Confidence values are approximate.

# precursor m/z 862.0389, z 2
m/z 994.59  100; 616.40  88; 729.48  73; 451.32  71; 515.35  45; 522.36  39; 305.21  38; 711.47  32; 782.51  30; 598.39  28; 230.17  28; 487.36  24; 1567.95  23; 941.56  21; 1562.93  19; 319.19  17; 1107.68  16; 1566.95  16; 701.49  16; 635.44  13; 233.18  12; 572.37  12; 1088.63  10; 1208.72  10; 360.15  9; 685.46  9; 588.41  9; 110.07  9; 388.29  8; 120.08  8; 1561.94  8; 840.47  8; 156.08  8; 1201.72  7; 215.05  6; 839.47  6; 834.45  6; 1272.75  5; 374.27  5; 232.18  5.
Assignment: [TMTpro]-PLTLPDFLAK[TMTpro]
Confidence: 0.99
Mods: a TMTpro tag on the N-terminus and a TMTpro tag on K10 | Molecular formula: C70[13C]14H137N13[15N]4O20 | Mass error: +3.2 ppm | Protein: Adenosine deaminase (ADA, P00813) | Protein positions: 55-64 | Observed mass: 1722.063 Da | Order taken from the database: P1-L2, P5-D6
Peak identities: 451.32 -> y1 | 522.36 -> y2 | 635.44 -> y3 | 782.51 -> y4 | 994.59 -> y6 | 1107.68 -> y7 | 1208.72 -> y8 | 515.35 -> b2 | 616.40 -> b3 | 729.48 -> b4 | 941.56 -> b6 | 1088.63 -> b7 | 1201.72 -> b8 | 1272.75 -> b9 | 598.39 -> b3-H2O | 711.47 -> b4-H2O | 374.27 -> a1 | 487.36 -> a2 | 588.41 -> a3 | 701.49 -> a4 | 360.15 -> int(PDF) | 120.08 -> imm(F) | 305.21 -> tag ion

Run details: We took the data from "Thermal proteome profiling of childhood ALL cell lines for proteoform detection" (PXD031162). In terms of species, the sample is from Homo sapiens. Sample details: material: cells; health: childhood B cell precursor acute lymphoblastic leukemia; extract: soluble protein after heat treatment; fraction: 55. Digestion protease: trypsin. How were the spectra acquired? On Q Exactive HF, using HCD.